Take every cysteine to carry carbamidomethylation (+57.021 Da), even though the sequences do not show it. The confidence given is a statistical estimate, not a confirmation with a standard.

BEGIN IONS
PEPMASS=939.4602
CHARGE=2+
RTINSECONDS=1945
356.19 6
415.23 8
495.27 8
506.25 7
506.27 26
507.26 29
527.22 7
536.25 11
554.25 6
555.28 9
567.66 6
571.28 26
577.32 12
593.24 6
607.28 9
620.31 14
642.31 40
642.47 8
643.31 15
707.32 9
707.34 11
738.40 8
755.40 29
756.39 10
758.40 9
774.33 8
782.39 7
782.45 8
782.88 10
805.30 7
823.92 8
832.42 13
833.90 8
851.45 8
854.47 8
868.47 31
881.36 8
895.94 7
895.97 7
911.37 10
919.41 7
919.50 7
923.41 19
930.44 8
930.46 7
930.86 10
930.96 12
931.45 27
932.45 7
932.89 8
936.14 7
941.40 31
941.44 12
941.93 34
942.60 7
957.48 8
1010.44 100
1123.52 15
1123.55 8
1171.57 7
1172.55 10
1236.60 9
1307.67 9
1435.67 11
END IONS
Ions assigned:
* 1010.44 = y_9
* 642.31 = b_6
* 868.47 = b_8
* 755.40 = b_7
* 571.28 = b_5
* 506.27 = y_4
* 923.41 = y_8
* 620.31 = y_5
* 930.96 = parent-NH3^2
* 707.34 = y_6
* 1236.60 = y_11
* 1307.67 = y_12
* 1123.55 = y_10
* 851.45 = b_8-NH3
* 930.46 = parent-H2O^2
* 895.97 = y_16^2
* 1171.57 = b_11
* 782.39 = y_14^2
* 554.25 = b_5-NH3
Assignment: SQVQQALLSDTSNPAYR (confident, 99%)
Mods: none | Elemental formula: C79H128N24O29 | Cleavage: one end was not made by the enzyme | Order taken from the database: Q2-V3, D10-T11, P14-R17

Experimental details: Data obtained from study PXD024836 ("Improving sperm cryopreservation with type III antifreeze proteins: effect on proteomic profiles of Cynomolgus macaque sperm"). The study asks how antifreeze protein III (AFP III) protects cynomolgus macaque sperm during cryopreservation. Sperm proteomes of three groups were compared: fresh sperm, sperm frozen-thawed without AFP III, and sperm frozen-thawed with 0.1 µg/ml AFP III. Conditions of this sample: organism: Macaca fascicularis; material: sperm. The protein sample was treated with trypsin for digestion. The instrument in this experiment was timsTOF Pro.